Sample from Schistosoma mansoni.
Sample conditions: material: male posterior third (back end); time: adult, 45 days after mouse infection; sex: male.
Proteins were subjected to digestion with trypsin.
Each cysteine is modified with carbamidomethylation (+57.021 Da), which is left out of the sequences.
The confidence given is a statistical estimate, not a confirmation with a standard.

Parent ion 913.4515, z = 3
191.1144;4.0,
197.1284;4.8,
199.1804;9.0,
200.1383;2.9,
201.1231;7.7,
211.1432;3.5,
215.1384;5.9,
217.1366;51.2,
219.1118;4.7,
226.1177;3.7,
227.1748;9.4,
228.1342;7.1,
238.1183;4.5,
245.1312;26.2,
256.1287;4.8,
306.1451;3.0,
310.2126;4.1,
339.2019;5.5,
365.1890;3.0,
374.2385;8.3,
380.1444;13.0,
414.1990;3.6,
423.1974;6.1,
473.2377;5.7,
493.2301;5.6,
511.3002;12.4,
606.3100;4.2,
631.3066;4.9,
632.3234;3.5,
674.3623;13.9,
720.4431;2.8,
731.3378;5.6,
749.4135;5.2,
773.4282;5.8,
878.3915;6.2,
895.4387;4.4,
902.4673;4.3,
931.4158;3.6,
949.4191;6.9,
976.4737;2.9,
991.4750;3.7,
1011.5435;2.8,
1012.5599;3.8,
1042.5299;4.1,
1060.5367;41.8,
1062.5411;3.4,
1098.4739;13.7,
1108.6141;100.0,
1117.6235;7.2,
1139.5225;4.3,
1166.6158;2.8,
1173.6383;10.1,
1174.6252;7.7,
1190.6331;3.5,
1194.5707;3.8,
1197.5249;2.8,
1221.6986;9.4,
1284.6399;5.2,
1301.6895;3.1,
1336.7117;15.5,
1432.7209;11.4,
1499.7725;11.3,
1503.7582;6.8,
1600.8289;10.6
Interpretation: INLTNTPGSLITQTSVPCGMMDFLK
ID confidence: low
Assigned peaks: a2 at 200.14, b2 at 228.13, b10 at 1011.54, y9 at 1098.47, y10 at 1197.52, b13-17 at 1336.71